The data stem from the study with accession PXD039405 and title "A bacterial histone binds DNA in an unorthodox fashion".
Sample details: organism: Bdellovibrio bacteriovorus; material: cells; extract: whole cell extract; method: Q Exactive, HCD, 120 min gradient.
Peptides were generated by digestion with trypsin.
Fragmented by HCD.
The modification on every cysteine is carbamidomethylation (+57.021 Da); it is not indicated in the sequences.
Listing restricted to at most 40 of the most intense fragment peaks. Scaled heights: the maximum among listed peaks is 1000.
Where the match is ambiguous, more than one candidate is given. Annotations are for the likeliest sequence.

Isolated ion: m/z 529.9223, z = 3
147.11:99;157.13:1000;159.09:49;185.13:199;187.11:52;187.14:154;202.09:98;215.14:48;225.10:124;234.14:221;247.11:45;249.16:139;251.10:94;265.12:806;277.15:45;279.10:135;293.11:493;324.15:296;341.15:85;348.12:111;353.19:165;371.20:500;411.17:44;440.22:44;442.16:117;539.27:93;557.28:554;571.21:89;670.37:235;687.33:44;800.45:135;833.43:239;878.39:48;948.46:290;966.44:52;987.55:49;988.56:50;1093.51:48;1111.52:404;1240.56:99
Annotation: y1 = 147.11 | y2 = 234.14 | y3 = 371.20 | y4 = 557.28 | y5 = 670.37 | y6 = 833.43 | y7 = 948.46 | y8 = 1111.52 | y9 = 1240.56 | b2 = 185.13 | y3-H2O = 353.19 | y4-H2O = 539.27 | y8-H2O = 1093.51 | a2 = 157.13 | HS internal = 225.10 | LY-CO internal = 249.16 | YD-CO internal = 251.10 | YE-CO internal = 265.12 | LY internal = 277.15 | YD internal = 279.10 | YE internal = 293.11 | WH internal = 324.15 | WHS internal = 411.17 | YDY internal = 442.16 | imm W = 159.09
Rank 1: ALYEYDYIWHSK (0.99)
Mods: none; Molecular formula: C77H102N16O21; Calculated mass: 1586.7405 Da; Precursor mass error: +2.8 ppm; Cleavages seen: 10 of 11; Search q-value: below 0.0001; Protein: PilZ domain-containing protein (B9G79_03855, A0A1Z3N5S4); Organism: Bdellovibrio bacteriovorus; Measured neutral mass: 1586.745 Da; Order taken from the database: A1-L2